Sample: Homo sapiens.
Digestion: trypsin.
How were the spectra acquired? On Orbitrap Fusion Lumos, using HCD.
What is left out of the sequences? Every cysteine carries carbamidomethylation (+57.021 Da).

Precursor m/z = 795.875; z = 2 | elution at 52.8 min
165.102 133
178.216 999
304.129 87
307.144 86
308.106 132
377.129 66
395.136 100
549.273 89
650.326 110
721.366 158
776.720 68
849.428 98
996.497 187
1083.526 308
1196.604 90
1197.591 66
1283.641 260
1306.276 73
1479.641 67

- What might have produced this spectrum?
  FCSLSFQATK[GG]CK
Confidence in the match: 99%
Lower-ranked matches: none

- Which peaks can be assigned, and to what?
  - 1083.526: y(8)
- 1283.641: y(10)
- 996.497: y(7)
- 721.366: y(5)
- 308.106: b(2)
- 650.326: y(4)
- 395.136: b(3)
- 849.428: y(6)
- 1196.604: y(9)
- 549.273: y(3)
- 307.144: y(2)
- 377.129: b(3)-H2O